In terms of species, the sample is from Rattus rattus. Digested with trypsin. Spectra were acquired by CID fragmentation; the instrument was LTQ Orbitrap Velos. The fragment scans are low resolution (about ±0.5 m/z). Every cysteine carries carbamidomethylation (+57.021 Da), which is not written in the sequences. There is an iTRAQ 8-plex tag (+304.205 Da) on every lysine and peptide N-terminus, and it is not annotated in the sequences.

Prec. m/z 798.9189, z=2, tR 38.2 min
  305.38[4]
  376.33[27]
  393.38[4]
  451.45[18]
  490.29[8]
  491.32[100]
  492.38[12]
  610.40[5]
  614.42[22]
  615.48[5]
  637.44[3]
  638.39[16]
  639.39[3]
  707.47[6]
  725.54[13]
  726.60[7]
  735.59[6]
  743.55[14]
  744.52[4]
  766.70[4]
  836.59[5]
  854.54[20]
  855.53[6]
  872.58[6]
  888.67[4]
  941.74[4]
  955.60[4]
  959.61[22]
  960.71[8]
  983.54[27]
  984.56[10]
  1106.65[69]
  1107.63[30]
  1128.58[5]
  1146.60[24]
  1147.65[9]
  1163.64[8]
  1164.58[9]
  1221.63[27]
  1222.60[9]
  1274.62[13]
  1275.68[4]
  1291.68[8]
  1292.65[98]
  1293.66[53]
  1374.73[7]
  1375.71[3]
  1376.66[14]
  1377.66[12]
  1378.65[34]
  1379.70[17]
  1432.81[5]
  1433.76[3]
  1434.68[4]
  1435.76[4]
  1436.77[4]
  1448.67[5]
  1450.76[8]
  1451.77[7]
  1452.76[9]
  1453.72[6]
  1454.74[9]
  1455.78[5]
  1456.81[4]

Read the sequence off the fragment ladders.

The precursor appears at m/z 798.9189 with charge 2+; its neutral mass is 1595.823 Da.

y series, read from the C-terminus, starting from water plus a proton (19.018):
y1 451.45: +432.43 = K(+304.21)
y2 614.42: +162.97 = Y
y3 743.55: +129.13 = E
y4 872.58: +129.03 = E
y5 959.61: +87.03 = S
y6 1106.65: +147.04 = F
y7 1221.63: +114.98 = D
Remainder from the last y ion to MH+: 375.20 = A with the terminal +304.21

The b ions, taken from the N-terminus, build up from a proton (1.007):
b1 376.33: +375.32 = A with the terminal +304.21
b2 491.32: +114.99 = D
b3 638.39: +147.07 = F
b4 725.54: +87.15 = S
b5 854.54: +129.00 = E
b6 983.54: +129.00 = E
b7 1146.60: +163.06 = Y
The gap from the last b ion to the whole peptide (MH+, less water) is 432.22, which corresponds to K(+304.21)

Answer: the peptide is ADFSEEYK, with calculated mass 1595.829 Da.

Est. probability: 99%
Peaks accounted for: 376.33 [b1], 451.45 [y1], 491.32 [b2], 492.38 [b2 isotope], 610.40 [a3], 614.42 [y2], 615.48 [y2 isotope], 638.39 [b3], 639.39 [b3 isotope], 707.47 [b4-H2O], 725.54 [b4], 726.60 [b4 isotope], 743.55 [y3], 744.52 [y3 isotope], 836.59 [b5-H2O], 854.54 [b5], 872.58 [y4], 955.60 [a6], 959.61 [y5], 960.71 [y5 isotope], 983.54 [b6], 984.56 [b6 isotope], 1106.65 [y6], 1107.63 [y6 isotope], 1128.58 [b7-H2O], 1146.60 [b7], 1147.65 [b7 isotope], 1221.63 [y7], 1222.60 [y7 isotope]